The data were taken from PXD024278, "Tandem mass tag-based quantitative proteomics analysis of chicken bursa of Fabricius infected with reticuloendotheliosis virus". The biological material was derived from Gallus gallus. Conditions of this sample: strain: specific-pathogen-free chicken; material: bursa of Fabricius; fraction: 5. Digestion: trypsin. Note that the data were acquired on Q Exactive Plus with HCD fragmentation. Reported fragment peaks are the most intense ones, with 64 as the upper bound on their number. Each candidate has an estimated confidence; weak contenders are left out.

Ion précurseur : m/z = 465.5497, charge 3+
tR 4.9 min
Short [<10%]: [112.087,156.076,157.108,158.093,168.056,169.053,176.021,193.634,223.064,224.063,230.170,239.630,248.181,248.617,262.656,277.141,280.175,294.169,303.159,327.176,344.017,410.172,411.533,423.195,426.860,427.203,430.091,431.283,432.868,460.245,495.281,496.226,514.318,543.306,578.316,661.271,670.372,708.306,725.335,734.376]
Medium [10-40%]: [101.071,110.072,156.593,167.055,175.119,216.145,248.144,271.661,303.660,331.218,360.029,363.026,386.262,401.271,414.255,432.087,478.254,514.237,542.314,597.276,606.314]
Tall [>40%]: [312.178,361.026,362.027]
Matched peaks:
312.178	y2+
175.119	y1+
478.254	b2+
331.218	b1+
514.237	y4+
101.071	imm(Q)
110.072	imm(H)
414.255	b2-CH4SO+
597.276	y5-CH4SO+
606.314	b3+
542.314	b3-CH4SO+
156.593	y2++
248.617	y4-H2O++
661.271	y5+
230.170	intact tag
578.316	a3+
294.169	y2-H2O+
112.087	imm(R-NH3)
157.108	y1-H2O+
460.245	b2-H2O+
158.093	y1-NH3+
670.372	b4-CH4SO+
496.226	y4-H2O+
427.203	y3+
734.376	b4+
725.335	y6-CH4SO+
Candidate: (+229.16)-TM(+15.99)QQM(+15.99)SDHR (secure, 99%)
Share of listed intensity explained: 47%; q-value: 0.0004